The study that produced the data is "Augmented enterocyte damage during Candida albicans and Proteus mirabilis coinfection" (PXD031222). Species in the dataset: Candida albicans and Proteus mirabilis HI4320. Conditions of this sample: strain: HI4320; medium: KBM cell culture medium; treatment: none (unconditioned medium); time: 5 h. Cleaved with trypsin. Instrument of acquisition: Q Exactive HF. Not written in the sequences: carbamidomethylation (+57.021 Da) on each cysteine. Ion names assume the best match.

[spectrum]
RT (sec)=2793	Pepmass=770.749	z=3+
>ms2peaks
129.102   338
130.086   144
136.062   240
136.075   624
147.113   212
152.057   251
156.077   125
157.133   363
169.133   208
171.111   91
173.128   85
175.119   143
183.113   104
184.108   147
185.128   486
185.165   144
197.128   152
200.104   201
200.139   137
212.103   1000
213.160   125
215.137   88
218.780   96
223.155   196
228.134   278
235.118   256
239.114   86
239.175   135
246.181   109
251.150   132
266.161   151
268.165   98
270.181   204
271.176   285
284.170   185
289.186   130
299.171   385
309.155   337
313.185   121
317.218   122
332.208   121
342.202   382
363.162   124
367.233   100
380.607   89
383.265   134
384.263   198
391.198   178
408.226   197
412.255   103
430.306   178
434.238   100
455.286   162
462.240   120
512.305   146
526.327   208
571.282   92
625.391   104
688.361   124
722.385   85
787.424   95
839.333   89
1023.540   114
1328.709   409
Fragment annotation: y1-H2O = 129.10; y1-NH3 = 130.09; Y immonium = 136.08; y1 = 147.11; a2 = 157.13; y3-H2O++ = 184.11; b2 = 185.13; AAG internal = 200.10; AGV internal = 228.13; y2-H2O = 266.16; y2 = 284.17; AAGV internal = 299.17; PNP internal = 309.16; b4 = 313.19; a5 = 384.26; AGVY internal = 391.20; PNPV internal = 408.23; b5 = 412.26; y6 = 688.36; y7 = 787.42; y9 = 1023.54; y12 = 1328.71
Candidate: IAAGVYPNPVPHAHVVTTTTHK
Confidence: probable
PTMs: none
Formula: C105H164N30O29
Calculated mass: 2309.2280 Da
Share of listed intensity explained: 44%
Protein match: Serine hydroxymethyltransferase (glyA, B4EZV5)
Taxon: Proteus mirabilis